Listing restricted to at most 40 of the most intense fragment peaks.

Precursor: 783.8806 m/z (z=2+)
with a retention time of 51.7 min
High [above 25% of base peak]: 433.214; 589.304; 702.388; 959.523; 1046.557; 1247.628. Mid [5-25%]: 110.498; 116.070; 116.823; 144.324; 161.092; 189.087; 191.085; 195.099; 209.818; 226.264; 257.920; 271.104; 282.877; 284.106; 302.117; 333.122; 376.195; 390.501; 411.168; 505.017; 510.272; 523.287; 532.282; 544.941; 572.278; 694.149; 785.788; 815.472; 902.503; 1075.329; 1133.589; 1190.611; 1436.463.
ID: TSMGGSSGSLIGVGGGSR, 0.99
Mass error: -0.1 ppm; Intensity explained: 77%; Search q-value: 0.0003; Organism: Sparus aurata; Residues the ladder does not order: T1-S2, G15-R18
Annotated peaks: a2+ at 161.092; b2+ at 189.087; b3-H2O+ at 302.117; SMGG internal at 333.122; y4+ at 376.195; y5+ at 433.214; y6+ at 532.282; y7-NH3+ at 572.278; y7+ at 589.304; y8+ at 702.388; y9+ at 815.472; y10+ at 902.503; y11+ at 959.523; y12+ at 1046.557; y13+ at 1133.589; y14+ at 1190.611; y15+ at 1247.628

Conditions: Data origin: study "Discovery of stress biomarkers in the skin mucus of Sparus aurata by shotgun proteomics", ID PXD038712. Organism of origin: Sparus aurata. The sample: material: skin mucus; treatment: hypoxia. Protease for the digest: trypsin. Run on Q Exactive.